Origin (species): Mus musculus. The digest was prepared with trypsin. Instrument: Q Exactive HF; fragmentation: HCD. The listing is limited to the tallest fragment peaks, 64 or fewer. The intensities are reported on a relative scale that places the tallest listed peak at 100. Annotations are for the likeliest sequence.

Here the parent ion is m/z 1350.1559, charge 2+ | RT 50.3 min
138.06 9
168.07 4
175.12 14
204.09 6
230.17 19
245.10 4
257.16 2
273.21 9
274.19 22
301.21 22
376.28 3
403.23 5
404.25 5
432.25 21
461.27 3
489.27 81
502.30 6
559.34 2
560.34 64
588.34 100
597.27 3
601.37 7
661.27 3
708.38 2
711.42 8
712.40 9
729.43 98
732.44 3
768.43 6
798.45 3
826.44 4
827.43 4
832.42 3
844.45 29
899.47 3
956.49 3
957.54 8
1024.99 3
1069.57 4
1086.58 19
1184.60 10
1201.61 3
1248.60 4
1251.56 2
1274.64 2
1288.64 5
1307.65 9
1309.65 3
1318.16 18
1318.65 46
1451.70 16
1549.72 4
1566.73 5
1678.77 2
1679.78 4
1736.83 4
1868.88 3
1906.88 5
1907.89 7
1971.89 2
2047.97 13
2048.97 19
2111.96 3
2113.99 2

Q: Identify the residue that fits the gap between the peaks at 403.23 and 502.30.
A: The peaks are 99.07 apart, matching valine (V) with residue mass 99.07.

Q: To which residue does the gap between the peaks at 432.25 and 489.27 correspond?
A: A difference of 57.02 is observed; it matches glycine (G), residue mass 57.02.

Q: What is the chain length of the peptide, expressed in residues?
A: The peptide is 22 residues long.

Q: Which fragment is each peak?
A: y1 175.12, y2 274.19, y3 403.23, y4 502.30, y5 601.37, y6 729.43, y7 844.45, y8 957.54, y9 1086.58, y10 1201.61, y11 1288.64, y12 1451.70, y13 1566.73, y15 1736.83, y18 2111.96, b1 301.21, b2 432.25, b3 489.27, b4 588.34, b6 832.42, b10 1248.60, y2-NH3 257.16, y6-H2O 711.42, y6-NH3 712.40, y7-H2O 826.44, y7-NH3 827.43, y18-CH4SO 2047.97, b6-CH4SO 768.43, b7-CH4SO 899.47, b8-CH4SO 956.49, b9-CH4SO 1069.57, b10-CH4SO 1184.60, b13-CH4SO 1549.72, b14-CH4SO 1678.77, b16-CH4SO 1906.88, a1 273.21, a2 404.25, a3 461.27, a4 560.34, parent-CH4SO²⁺ 1318.16, internal PM[+15.9949] 245.10, internal PM[+15.9949]MGLD 661.27, tag ion 230.17, parent-CH4SO²⁺ 13C 1318.65, b14-CH4SO 13C 1679.78, b16-CH4SO 13C 1907.89, y18-CH4SO 13C 2048.97

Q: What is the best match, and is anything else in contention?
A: [+229.1629]-AMGVPM[+15.9949]MGLDYSDEIN[+0.9840]QVVEVR
Confidence: very likely, 95%
Other possibilities: none close